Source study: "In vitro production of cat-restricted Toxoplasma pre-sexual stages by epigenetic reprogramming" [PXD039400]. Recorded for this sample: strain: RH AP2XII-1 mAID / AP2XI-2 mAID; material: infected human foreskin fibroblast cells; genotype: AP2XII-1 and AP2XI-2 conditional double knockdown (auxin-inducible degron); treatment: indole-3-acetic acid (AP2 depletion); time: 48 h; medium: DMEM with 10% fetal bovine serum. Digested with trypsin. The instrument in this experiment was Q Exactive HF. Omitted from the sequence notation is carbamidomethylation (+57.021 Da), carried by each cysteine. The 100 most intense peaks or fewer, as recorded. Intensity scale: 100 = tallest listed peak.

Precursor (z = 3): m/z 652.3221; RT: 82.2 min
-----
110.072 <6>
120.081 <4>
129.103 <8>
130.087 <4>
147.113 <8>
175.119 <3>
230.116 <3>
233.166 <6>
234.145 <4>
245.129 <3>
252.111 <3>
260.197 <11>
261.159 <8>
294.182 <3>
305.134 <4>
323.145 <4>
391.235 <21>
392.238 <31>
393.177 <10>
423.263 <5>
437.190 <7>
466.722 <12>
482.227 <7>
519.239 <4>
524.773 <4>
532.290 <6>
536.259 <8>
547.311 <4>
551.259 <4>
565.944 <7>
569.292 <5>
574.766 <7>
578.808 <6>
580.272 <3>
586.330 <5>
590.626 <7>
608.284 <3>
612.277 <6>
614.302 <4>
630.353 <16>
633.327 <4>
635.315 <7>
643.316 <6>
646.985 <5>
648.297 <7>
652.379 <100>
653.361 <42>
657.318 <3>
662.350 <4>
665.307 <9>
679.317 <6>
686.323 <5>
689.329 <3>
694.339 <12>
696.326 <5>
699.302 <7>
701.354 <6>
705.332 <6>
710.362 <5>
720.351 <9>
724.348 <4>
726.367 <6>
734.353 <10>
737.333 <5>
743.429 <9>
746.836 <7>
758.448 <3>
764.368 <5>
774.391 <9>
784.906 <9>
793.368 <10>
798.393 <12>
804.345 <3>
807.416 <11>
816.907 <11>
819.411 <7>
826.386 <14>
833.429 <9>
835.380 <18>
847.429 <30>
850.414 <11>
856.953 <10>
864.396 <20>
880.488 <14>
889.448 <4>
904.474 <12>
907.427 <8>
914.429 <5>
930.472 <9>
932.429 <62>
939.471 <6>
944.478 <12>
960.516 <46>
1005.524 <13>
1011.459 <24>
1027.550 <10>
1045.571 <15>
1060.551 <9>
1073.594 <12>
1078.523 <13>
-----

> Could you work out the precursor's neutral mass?
In daltons, 1953.944, from (m/z − 1.00728) × 3.

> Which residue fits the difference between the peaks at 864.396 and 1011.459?
The observed gap, 147.063, agrees with the residue mass of phenylalanine (F), 147.068.

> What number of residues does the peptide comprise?
17 residues long.

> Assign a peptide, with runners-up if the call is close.
NAHNVEQAFHIM(+15.99)ASEIK
P(correct): 99%
Close rivals: -

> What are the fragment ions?
110.07	immonium H
120.08	immonium F
129.10	y1-H2O
130.09	y1-NH3
147.11	y1
260.20	y2
305.13	b3-H2O
323.15	b3
437.19	b4
519.24	b5-NH3
536.26	b5
547.31	y5
574.77	b10(2+)
590.63	y15(3+)
665.31	b6
694.34	y6
701.35	y12-H2O(2+)
743.43	y7-CH4SO
784.91	y14-CH4SO(2+)
793.37	b7
816.91	y14(2+)
864.40	b8
880.49	y8-CH4SO
944.48	y8
1011.46	b9